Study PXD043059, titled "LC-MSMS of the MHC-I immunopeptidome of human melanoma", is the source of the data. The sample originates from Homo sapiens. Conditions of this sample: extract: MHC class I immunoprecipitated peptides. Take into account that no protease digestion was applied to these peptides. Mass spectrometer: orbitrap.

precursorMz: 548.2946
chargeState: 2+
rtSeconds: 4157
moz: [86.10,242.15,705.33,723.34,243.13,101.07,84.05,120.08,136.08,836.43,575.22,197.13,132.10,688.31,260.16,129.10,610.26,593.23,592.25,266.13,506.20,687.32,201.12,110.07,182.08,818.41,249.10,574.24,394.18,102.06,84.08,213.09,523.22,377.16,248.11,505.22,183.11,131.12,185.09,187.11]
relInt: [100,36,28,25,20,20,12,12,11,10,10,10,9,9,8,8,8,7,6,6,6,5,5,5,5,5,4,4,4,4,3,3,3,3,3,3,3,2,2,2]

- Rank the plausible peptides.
  QHQESIIQL (almost certain)

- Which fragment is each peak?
  imm(E-18) 84.05, imm(L/I) 86.10, a1 101.07, imm(E) 102.06, imm(H) 110.07, y1 132.10, int SI-18 183.11, int SI 201.12, y2-18 242.15, y2-17 243.13, b2-18 248.11, b2-17 249.10, y2 260.16, b2 266.13, b3-17 377.16, b3 394.18, b4-18 505.22, b4-17 506.20, b4 523.22, b5-18 592.25, b5-17 593.23, b5 610.26, b6-18 705.33, b6 723.34, b7-18 818.41, b7 836.43

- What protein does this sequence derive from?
  Protein phosphatase Slingshot homolog 1 (SSH1, Q8WYL5), residues 808 to 816.